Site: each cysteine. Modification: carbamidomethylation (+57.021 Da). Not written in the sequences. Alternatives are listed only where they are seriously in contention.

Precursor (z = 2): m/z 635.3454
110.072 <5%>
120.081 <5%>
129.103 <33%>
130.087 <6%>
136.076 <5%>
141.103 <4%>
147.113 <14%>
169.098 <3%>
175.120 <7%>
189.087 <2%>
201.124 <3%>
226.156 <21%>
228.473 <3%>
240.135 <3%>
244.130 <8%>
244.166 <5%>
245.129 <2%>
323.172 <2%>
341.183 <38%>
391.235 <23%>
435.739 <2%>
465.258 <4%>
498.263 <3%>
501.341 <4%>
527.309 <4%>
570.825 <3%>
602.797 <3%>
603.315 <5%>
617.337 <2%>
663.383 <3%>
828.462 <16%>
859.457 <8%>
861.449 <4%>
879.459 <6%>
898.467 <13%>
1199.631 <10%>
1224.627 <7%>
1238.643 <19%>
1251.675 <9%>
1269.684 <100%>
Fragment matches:
  147.113 y1
  391.235 y3
  603.315 y5
  828.462 y7
  527.309 y9^2
  570.825 y10^2
  879.459 b8
  129.103 y1-18
  130.087 y1-17
  861.449 b8-18
  189.087 a2
  1269.684 parent
  341.183 internal-KPD
  663.383 internal-PKPKPD
  120.081 imm F
Plausible peptides:
1. ESPKPKPDPFK (98%)
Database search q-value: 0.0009
Organism: Mus musculus
Observed mass: 1268.676 Da
Order not fixed by the main ion series: P3-K4, P5-K6, P7-D8, P9-F10

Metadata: The sample material stems from Mus musculus. Digested with trypsin. Instrument | Q Exactive HF. Multiply charged fragments may be listed at their singly charged m/z, since the data were charge-deconvoluted.